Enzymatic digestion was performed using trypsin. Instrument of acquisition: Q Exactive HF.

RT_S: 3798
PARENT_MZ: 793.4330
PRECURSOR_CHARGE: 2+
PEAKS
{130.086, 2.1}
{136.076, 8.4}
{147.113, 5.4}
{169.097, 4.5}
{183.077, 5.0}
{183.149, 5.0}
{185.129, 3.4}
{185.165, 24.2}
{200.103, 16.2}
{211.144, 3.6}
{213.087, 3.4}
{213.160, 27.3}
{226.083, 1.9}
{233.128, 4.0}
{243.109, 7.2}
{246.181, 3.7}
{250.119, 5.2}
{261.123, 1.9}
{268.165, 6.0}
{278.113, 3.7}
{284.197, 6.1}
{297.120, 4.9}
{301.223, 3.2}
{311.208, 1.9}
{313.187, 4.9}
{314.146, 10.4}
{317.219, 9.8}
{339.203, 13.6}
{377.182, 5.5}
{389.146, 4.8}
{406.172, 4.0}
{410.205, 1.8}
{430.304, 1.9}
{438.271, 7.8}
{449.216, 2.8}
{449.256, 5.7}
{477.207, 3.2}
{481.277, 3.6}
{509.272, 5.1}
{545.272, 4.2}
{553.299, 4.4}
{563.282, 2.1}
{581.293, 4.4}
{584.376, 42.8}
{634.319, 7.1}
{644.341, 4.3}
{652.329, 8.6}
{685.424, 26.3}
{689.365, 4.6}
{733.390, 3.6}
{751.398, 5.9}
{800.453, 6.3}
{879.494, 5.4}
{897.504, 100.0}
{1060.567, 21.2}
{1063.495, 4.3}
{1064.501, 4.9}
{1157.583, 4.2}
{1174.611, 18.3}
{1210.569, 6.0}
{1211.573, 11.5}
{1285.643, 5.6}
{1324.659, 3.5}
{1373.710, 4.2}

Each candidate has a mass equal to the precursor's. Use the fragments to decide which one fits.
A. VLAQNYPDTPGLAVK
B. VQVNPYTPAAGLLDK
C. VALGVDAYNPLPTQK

The answer is VLAQNYPDTPGLAVK, option A. Count of matched b and y ions: 15 for A, 1 for B and 2 for C.

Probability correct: 99%
Assigned peaks: 897.504 y9 | 584.376 y6 | 213.160 b2 | 685.424 y7 | 185.165 a2 | 1060.567 y10 | 1174.611 y11 | 200.103 internal-AQ | 339.203 internal-PGLA | 314.146 internal-AQN | 317.219 y3 | 136.076 imm(Y) | 438.271 internal-PGLAV | 243.109 internal-QN | 800.453 y8 | 284.197 b3 | 268.165 internal-PGL | 449.256 y9++ | 1285.643 y12-NH3 | 879.494 y9-H2O | 147.113 y1 | 250.119 internal-NY-CO | 509.272 b5-NH3 | 313.187 internal-LAQ | 689.365 b6 | 581.293 internal-PDTPGL | 1157.583 y11-NH3 | 1373.710 y13 | 233.128 internal-YP-CO | 406.172 internal-QNY | 246.181 y2 | 278.113 internal-NY | 213.087 internal-PD | 185.129 internal-LA | 477.207 internal-AQNY | 130.086 y1-NH3 | 430.304 y4 | 261.123 internal-YP